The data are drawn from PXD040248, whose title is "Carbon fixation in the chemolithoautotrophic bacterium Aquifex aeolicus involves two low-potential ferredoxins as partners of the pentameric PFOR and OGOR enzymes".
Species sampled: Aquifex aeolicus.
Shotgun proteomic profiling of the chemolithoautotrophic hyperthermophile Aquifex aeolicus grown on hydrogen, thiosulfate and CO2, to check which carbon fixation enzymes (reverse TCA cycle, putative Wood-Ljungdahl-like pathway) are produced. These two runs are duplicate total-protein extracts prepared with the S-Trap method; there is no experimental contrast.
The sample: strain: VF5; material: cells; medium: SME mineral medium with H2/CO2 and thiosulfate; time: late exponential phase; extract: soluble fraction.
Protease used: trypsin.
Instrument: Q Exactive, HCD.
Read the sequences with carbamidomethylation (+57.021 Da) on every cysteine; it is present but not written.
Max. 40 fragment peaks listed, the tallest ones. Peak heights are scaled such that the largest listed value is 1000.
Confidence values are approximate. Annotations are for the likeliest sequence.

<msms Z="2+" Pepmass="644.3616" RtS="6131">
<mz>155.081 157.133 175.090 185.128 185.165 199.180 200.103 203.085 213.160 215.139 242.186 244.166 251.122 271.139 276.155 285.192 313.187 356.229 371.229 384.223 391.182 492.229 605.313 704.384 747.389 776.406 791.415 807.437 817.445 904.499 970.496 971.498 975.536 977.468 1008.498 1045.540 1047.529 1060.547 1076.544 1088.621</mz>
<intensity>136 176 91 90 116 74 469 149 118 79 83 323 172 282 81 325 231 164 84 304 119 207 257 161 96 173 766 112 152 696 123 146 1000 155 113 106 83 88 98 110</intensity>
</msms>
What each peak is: 276.155 y2+ +EK | 391.182 y3+ +D | 492.229 y4+ +T | 605.313 y5+ +L | 704.384 y6+ +V | 791.415 y7+ +S | 904.499 y8+ +I | 975.536 y9+ +A | 1088.621 y10+ +I | 200.103 b3+ +AGA | 313.187 b4+ +I | 384.223 b5+ +A | 285.192 a4+ | 356.229 a5+ | 157.133 internal-AI-CO | 185.128 internal-AI | 185.165 internal-VL-CO | 213.160 internal-VL | 215.139 internal-LT | 371.229 internal-AISV
Likeliest peptide: AGAIAISVLTDEK - 0.99
Modified residues: none
Elemental formula: C56H98N14O20
Explained intensity: 67%
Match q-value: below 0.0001
Observed mass: 1286.709 Da
Order taken from the database: A1-A3, E12-K13